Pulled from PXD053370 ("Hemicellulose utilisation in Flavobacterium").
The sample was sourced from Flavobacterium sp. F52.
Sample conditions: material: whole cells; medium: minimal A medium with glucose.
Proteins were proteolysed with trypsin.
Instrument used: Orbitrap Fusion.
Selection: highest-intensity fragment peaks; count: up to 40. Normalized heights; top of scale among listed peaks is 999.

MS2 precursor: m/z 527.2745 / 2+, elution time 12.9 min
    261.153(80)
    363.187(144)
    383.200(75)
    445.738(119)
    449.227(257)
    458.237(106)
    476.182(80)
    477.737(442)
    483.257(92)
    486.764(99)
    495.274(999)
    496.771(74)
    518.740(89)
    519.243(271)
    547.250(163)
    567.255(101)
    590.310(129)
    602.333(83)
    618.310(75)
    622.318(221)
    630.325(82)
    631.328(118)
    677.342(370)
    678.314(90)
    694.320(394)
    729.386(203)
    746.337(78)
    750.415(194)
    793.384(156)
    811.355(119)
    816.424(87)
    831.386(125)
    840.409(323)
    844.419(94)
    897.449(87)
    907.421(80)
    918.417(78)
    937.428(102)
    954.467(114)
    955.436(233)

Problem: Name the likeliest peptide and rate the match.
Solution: VGM(ox)KDFVNK [99%]

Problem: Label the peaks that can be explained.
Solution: precursor-CH4SO(2+) 495.274; y8(2+) 477.737; b6 694.320; y7(2+) 449.227; y5 622.318; b7-CH4SO 729.386; y6 750.415; b5 547.250; b7 793.384; y8-CH4SO(2+) 445.738; y8 954.467; y8-NH3 937.428; b5-CH4SO 483.257; y7 897.449; b6-CH4SO 630.325; y2 261.153; b8 907.421

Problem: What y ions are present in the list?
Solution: y2, y5, y6, y7 and y8.

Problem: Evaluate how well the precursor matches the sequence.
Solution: The theoretical m/z is 527.2735, which gives an error of +1.9 ppm.

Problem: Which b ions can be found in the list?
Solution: b5, b6, b7 and b8.